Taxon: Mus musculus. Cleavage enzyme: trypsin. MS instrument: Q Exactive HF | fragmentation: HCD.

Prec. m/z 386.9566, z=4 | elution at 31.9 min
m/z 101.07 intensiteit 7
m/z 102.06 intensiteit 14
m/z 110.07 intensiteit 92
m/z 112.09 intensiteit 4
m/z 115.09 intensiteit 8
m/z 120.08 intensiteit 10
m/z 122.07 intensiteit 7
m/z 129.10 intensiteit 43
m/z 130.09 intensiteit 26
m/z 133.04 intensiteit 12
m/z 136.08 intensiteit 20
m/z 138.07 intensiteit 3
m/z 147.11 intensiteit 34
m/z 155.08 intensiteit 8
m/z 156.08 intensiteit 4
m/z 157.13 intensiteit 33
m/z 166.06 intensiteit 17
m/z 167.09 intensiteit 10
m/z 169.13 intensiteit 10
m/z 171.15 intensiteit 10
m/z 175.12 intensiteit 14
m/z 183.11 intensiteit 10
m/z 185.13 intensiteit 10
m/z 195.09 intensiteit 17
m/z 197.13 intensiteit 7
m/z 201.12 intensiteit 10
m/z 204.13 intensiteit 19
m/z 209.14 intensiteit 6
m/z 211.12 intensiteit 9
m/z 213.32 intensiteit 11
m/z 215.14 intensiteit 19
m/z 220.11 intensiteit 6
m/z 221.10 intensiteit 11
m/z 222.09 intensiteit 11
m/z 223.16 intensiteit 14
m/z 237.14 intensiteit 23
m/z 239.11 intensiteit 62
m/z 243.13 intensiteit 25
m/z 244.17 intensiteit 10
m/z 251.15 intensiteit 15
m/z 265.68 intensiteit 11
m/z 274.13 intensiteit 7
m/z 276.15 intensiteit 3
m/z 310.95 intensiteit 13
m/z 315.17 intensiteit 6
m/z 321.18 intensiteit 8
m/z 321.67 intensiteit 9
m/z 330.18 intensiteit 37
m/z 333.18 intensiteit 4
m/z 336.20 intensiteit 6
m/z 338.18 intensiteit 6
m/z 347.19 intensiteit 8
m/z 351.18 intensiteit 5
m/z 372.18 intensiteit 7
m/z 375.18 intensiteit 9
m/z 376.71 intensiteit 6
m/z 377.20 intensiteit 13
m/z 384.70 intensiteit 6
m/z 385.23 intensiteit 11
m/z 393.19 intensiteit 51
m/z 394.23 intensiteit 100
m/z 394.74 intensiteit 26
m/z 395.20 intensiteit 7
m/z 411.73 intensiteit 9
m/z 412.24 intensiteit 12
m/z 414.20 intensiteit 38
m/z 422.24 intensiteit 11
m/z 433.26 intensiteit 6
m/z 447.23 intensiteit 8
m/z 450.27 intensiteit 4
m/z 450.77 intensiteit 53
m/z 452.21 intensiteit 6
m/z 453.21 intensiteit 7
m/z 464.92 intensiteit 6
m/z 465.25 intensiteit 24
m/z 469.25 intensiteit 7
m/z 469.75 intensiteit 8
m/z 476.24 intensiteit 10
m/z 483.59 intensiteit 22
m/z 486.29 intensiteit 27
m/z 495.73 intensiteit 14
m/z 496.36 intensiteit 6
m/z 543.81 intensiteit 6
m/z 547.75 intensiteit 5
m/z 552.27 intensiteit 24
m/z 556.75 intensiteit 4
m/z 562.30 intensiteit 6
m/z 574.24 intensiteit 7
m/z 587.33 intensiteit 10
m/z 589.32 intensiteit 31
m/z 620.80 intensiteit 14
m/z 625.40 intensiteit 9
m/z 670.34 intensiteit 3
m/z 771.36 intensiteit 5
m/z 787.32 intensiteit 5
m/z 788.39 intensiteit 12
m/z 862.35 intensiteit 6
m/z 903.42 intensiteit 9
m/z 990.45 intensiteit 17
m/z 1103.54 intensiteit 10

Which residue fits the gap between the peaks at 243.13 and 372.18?
Difference 129.05, in line with glutamate (E) (residue mass 129.04).

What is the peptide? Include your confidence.
LEESDALQEARRK (confidence 99%)

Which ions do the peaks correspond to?
147.11 -> y1 | 265.68 -> y4²⁺ | 394.23 -> y6²⁺ | 450.77 -> y7²⁺ | 486.29 -> y8²⁺ | 543.81 -> y9²⁺ | 587.33 -> y10²⁺ | 243.13 -> b2 | 372.18 -> b3 | 574.24 -> b5 | 129.10 -> y1-H2O | 130.09 -> y1-NH3 | 385.23 -> y6-H2O²⁺ | 215.14 -> a2 | 101.07 -> imm(Q) | 102.06 -> imm(E) | 112.09 -> imm(R-NH3)
Probably co-isolated: THPGPVVHLSDSPRDEGK (5+, m/z 386.40): 204.13 -> y2 | 239.11 -> b2 | 333.18 -> y3 | 393.19 -> b4 | 788.39 -> y7 | 903.42 -> y8 | 990.45 -> y9 | 1103.54 -> y10